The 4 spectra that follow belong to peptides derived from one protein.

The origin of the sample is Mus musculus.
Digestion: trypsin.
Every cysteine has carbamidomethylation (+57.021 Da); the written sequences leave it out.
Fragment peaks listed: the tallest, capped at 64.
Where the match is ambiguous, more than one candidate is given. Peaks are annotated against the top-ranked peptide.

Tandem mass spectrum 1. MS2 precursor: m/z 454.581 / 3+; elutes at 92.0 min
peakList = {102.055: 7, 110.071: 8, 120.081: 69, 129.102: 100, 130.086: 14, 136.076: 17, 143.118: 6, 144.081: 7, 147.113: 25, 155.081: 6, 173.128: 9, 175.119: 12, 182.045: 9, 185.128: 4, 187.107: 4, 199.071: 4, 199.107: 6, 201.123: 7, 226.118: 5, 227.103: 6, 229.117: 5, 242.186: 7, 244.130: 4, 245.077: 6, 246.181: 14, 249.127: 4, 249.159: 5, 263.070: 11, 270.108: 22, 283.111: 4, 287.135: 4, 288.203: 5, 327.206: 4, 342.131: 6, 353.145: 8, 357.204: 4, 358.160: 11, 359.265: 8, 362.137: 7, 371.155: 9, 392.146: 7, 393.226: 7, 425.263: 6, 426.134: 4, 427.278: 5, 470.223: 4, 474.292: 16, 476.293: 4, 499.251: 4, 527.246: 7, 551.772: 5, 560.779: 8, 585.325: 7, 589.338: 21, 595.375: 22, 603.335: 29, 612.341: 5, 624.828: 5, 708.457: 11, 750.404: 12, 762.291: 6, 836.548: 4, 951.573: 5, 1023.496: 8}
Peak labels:
m/z 147.113: y1 +K
m/z 246.181: y2 +V
m/z 359.265: y3 +L
m/z 474.292: y4 +D
m/z 603.335: y5 +E
m/z 750.404: y6 +F
m/z 1023.496: y9 +GDT
m/z 560.779: y10++ +P
m/z 624.828: y11++ +K
m/z 242.186: b2 +LK
m/z 612.341: b6
m/z 129.102: y1-H2O
m/z 130.086: y1-NH3
m/z 585.325: y5-H2O
m/z 551.772: y10-H2O++
m/z 270.108: internal-PGD
m/z 358.160: internal-EDL
m/z 371.155: internal-PGDT
m/z 392.146: internal-FED
m/z 102.055: imm(E)
m/z 120.081: imm(F)
Candidates:
1. LKPGDTFEDLVK	very high, 99%
Another precursor seems to contribute: VDM[Oxidation]YLPEDKIGLHLR, charge 4, m/z 454.49; its peaks: y1 175.119, y2 288.203, b3 362.137, y3 425.263, y7 836.548, y8 951.573

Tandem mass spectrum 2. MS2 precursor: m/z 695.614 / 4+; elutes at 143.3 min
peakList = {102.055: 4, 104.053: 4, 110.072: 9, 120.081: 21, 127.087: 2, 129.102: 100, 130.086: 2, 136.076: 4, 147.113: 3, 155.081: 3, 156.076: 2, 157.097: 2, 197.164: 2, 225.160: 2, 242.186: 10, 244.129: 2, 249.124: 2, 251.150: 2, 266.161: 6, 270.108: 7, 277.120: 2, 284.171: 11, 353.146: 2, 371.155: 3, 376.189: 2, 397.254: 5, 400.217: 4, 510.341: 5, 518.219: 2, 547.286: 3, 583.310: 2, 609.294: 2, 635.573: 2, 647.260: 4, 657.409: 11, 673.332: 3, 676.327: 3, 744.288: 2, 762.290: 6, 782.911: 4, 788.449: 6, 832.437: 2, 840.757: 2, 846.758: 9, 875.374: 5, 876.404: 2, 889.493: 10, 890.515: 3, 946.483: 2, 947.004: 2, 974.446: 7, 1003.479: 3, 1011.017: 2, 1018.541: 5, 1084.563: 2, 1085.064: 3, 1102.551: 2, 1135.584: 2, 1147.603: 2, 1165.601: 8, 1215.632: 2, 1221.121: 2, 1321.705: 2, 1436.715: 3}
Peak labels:
m/z 147.113: y1 +K
m/z 284.171: y2 +H
m/z 397.254: y3 +L
m/z 510.341: y4 +L
m/z 657.409: y5 +F
m/z 788.449: y6 +M
m/z 889.493: y7 +T
m/z 1018.541: y8 +E
m/z 1165.601: y9 +F
m/z 583.310: y9++
m/z 1321.705: y11 +GV
m/z 1436.715: y12 +D
m/z 782.911: y13++ +K
m/z 832.437: y14++ +V
m/z 1011.017: y17++ +EDL
m/z 1084.563: y18++ +F
m/z 1221.121: y21++ +GDT
m/z 846.758: y22+++ +P
m/z 242.186: b2 +LK
m/z 1003.479: b9
m/z 1215.632: b11 +LV
m/z 129.102: y1-H2O
m/z 130.086: y1-NH3
m/z 266.161: y2-H2O
m/z 1147.603: y9-H2O
m/z 225.160: b2-NH3
m/z 127.087: internal-PG-CO
m/z 155.081: internal-PG
m/z 157.097: internal-GV
m/z 244.129: internal-KD
m/z 249.124: internal-TF
m/z 251.150: internal-LH
m/z 270.108: internal-PGD
m/z 277.120: internal-FE
m/z 371.155: internal-PGDT
m/z 376.189: internal-VFE
m/z 400.217: internal-VKDG
m/z 102.055: imm(E)
m/z 104.053: imm(M)
m/z 110.072: imm(H)
m/z 120.081: imm(F)
m/z 1085.064: y18++ M+1
Candidates:
1. LKPGDTFEDLVKDGVFETMFLLHK	very high, 99%

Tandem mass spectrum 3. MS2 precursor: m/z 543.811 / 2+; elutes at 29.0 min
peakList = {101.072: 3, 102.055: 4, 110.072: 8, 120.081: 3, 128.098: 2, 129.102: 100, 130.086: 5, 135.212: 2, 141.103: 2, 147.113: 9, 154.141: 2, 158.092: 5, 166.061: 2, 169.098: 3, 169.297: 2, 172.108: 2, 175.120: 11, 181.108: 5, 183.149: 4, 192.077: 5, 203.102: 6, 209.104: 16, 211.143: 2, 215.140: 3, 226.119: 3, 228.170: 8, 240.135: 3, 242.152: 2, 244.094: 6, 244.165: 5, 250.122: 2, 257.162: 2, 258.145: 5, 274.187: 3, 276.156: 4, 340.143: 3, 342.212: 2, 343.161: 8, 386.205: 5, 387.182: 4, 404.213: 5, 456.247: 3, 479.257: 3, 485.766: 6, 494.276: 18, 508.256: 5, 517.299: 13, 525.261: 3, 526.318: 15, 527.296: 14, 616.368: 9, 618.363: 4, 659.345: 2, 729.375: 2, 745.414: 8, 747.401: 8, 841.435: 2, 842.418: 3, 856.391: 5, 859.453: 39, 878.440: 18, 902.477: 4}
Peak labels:
m/z 147.113: y1 +K
m/z 276.156: y2 +E
m/z 404.213: y3 +Q
m/z 517.299: y4 +L
m/z 616.368: y5 +V
m/z 745.414: y6 +E
m/z 859.453: y7 +N
m/z 494.276: y8++ +K
m/z 228.170: b2 +VK
m/z 342.212: b3 +N
m/z 129.102: y1-H2O
m/z 130.086: y1-NH3
m/z 258.145: y2-H2O
m/z 386.205: y3-H2O
m/z 841.435: y7-H2O
m/z 842.418: y7-NH3
m/z 485.766: y8-NH3++
m/z 211.143: b2-NH3
m/z 343.161: internal-NEV
m/z 456.247: internal-NEVL
m/z 101.072: imm(Q)
m/z 102.055: imm(E)
Candidates:
1. VKNEVLQEK	very high, 99%

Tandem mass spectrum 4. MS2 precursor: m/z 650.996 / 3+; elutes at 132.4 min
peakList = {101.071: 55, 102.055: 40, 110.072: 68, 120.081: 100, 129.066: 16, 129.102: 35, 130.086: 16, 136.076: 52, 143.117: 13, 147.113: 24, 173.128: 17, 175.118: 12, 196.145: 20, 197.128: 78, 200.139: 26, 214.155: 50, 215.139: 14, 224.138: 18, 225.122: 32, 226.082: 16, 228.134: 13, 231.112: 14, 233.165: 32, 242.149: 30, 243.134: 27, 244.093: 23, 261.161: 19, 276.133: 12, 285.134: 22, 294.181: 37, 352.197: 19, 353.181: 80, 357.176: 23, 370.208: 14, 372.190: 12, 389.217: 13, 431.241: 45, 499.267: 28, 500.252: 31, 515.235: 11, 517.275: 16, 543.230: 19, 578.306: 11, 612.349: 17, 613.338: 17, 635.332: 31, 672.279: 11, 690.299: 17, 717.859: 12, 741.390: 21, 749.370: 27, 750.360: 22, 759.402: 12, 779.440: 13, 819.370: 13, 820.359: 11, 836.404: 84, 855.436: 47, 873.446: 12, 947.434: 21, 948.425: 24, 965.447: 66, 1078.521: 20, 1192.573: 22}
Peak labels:
m/z 147.113: y1 +K
m/z 294.181: y2 +F
m/z 431.241: y3 +H
m/z 578.306: y4 +F
m/z 635.332: y5 +G
m/z 749.370: y6 +N
m/z 836.404: y7 +S
m/z 965.447: y8 +E
m/z 1078.521: y9 +L
m/z 1192.573: y10 +N
m/z 717.859: y12++ +LE
m/z 242.149: b2 +QL
m/z 370.208: b3 +Q
m/z 517.275: b4 +F
m/z 759.402: b6 +LE
m/z 873.446: b7 +N
m/z 129.102: y1-H2O
m/z 130.086: y1-NH3
m/z 819.370: y7-NH3
m/z 947.434: y8-H2O
m/z 948.425: y8-NH3
m/z 224.138: b2-H2O
m/z 225.122: b2-NH3
m/z 352.197: b3-H2O
m/z 353.181: b3-NH3
m/z 499.267: b4-H2O
m/z 500.252: b4-NH3
m/z 612.349: b5-H2O
m/z 613.338: b5-NH3
m/z 741.390: b6-H2O
m/z 855.436: b7-H2O
m/z 101.071: a1
m/z 214.155: a2
m/z 200.139: internal-NL-CO
m/z 215.139: internal-LE-CO
m/z 226.082: internal-EN-H2O
m/z 228.134: internal-NL
m/z 233.165: internal-FL-CO
m/z 243.134: internal-LE
m/z 244.093: internal-EN
m/z 261.161: internal-FL
m/z 276.133: internal-QF
m/z 285.134: internal-FH
m/z 357.176: internal-LEN
m/z 389.217: internal-LQF
m/z 102.055: imm(E)
m/z 110.072: imm(H)
m/z 120.081: imm(F)
Candidates:
1. QLQFLENLESNGFHFK	very high, 99%

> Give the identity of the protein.
Anoctamin-9 (Ano9, P86044).

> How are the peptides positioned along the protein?
QLQFLENLESNGFHFK (54-69), LKPGDTFEDLVK (127-138), LKPGDTFEDLVKDGVFETMFLLHK (127-150), VKNEVLQEK (722-730).

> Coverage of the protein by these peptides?
Residue count: 49 covered of 747 total (7%).